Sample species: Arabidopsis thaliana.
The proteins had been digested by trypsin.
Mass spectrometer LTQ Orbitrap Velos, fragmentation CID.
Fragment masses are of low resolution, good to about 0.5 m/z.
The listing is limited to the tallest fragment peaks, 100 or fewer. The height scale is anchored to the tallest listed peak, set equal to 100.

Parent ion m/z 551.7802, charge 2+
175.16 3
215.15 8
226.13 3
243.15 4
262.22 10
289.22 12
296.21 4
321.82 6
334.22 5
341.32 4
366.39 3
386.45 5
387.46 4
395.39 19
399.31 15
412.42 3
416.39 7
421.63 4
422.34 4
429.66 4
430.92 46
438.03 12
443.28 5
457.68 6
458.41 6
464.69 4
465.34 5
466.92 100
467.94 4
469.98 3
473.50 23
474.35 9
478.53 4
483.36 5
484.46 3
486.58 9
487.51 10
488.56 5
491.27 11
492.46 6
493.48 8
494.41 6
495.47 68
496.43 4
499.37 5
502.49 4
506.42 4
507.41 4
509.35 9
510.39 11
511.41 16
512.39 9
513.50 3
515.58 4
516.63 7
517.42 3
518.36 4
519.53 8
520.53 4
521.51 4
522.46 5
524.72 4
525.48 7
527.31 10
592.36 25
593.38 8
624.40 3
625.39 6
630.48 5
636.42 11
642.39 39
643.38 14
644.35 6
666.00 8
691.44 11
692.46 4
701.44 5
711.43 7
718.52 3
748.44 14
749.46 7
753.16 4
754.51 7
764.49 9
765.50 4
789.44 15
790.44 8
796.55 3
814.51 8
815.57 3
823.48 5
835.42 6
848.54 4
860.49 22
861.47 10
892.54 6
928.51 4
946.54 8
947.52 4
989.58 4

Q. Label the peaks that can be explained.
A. y1 (175.16) | y2 (289.22) | y4 (491.27) | y5 (592.36) | y6 (691.44) | y7 (748.44) | y8 (835.42) | y9++ (466.92) | y10 (989.58) | y10++ (495.47) | b6 (511.41) | b9 (814.51) | b10 (928.51) | b9-H2O (796.55) | y5 iso1 (593.38) | y6 iso1 (692.46) | y7 iso1 (749.46) | b9 iso1 (815.57)

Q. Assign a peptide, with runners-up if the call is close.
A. IGPSGVTSDNR (99%)

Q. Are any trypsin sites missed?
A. Zero.

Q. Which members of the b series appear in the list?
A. b6, b9 and b10.

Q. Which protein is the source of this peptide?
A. Subtilisin-like protease SBT1.5 (SBT1.5, Q9LUM3), residues 528 to 538 (other genes whose proteins hold it: 4).